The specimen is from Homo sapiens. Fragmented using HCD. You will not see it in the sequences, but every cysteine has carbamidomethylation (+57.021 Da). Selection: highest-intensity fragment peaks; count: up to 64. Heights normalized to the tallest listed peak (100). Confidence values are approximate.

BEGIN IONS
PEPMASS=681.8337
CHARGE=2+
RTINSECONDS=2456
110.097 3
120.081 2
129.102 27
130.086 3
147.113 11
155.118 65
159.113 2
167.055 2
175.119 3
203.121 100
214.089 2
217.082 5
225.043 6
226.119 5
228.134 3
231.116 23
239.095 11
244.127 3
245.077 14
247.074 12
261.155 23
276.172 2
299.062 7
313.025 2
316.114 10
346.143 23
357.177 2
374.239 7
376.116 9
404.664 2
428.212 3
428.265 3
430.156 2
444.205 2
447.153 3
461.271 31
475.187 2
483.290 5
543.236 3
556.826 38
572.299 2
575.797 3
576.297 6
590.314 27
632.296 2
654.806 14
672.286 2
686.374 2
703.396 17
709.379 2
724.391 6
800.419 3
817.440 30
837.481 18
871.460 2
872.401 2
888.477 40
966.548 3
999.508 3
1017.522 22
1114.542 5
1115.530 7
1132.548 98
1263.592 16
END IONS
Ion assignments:
y1-H2O 129.102
y1-NH3 130.086
y1 147.113
a2 203.121
internal ES 217.082
internal NL 228.134
b2 231.116
y2-NH3 244.127
internal DE 245.077
internal MD 247.074
y2 261.155
internal DEA 316.114
b3 346.143
internal NLE 357.177
y3 374.239
internal MDE 376.116
internal EANL 428.212
internal DEAN 430.156
internal NLES 444.205
internal MDEA 447.153
y4 461.271
b4 475.187
y5-H2O 572.299
y5 590.314
y11 2+ 632.296
y6-NH3 686.374
y6 703.396
y7-NH3 800.419
y7 817.440
y8 888.477
y9-H2O 999.508
y9 1017.522
y10-H2O 1114.542
y10-NH3 1115.530
y10 1132.548
y11 1263.592
Candidates: {"VMDEANLESLNK": 0.99}
Bonds covered: 11 of 11 | Source protein: Solute carrier organic anion transporter family member 1B1 (SLCO1B1, Q9Y6L6) | Taxon: Homo sapiens | Residues the ladder does not order: none